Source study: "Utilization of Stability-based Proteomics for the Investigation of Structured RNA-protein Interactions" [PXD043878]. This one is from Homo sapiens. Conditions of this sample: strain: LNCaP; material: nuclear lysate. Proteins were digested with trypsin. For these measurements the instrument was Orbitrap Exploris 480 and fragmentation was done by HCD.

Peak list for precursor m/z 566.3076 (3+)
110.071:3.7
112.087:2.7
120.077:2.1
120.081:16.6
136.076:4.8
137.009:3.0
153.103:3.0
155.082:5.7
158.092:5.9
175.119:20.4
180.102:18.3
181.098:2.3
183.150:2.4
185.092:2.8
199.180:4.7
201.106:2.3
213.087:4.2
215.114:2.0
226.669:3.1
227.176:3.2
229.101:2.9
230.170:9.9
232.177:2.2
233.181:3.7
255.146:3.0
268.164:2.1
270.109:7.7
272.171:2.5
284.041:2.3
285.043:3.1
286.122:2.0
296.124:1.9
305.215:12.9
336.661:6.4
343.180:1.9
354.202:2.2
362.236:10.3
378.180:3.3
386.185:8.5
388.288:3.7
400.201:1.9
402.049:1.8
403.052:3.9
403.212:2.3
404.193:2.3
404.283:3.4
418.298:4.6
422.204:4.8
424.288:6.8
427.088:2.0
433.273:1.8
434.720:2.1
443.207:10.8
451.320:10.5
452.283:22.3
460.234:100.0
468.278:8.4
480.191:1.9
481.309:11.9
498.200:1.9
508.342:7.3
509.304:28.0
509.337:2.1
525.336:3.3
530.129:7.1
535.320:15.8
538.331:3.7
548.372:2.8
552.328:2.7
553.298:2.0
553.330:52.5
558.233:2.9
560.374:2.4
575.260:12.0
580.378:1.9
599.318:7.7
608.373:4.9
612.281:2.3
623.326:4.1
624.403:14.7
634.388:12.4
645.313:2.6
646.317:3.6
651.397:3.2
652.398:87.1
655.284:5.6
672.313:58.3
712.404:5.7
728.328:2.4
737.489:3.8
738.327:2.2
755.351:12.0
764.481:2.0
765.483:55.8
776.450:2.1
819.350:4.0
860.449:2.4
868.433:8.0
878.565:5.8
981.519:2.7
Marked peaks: 175.119 (y(1) +R), 403.212 (y(3) +PM), 460.234 (y(4) +G), 575.260 (y(5) +N[Deamidated]), 672.313 (y(6) +P), 336.661 (y(6)^2), 819.350 (y(7) +M[Oxidation]), 623.326 (y(11)^2), 452.283 (b(1) +[TMTpro]-F), 553.330 (b(2) +T), 652.398 (b(3) +V), 765.483 (b(4) +L), 878.565 (b(5) +L), 158.092 (y(1)-17), 386.185 (y(3)-17), 443.207 (y(4)-17), 558.233 (y(5)-17), 655.284 (y(6)-17), 755.351 (y(7)-64), 868.433 (y(8)-64), 981.519 (y(9)-64), 535.320 (b(2)-18), 634.388 (b(3)-18), 424.288 (a(1)), 525.336 (a(2)), 624.403 (a(3)), 737.489 (a(4)), 155.082 (internal GP), 185.092 (internal PN[Deamidated]-28), 199.180 (internal LL-28), 201.106 (internal PM-28), 213.087 (internal PN[Deamidated]), 227.176 (internal LL), 229.101 (internal PM), 270.109 (internal PN[Deamidated]G), 286.122 (internal GPM), 498.200 (internal PN[Deamidated]GPM), 112.087 (Imm-R-17), 120.081 (Imm-F), 305.215 (intact tag)
Candidate: [TMTpro]-FTVLLM[Oxidation]PN[Deamidated]GPMR (near certain)
Modified residues: a TMTpro tag on the N-terminus, oxidation on M6 and deamidation on N8 | Molecular formula: C70[13C]7H126N16[15N]2O20S2 | Precursor mass error: -0.2 ppm | Bond coverage: 10 of 11 | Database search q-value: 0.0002 | From protein: Proliferation-associated protein 2G4 (PA2G4, Q9UQ80) | Position in protein: 321-332 | Protein's organism: Homo sapiens | Neutral mass: 1695.901 Da | Residues whose order the peaks leave open: P10-M11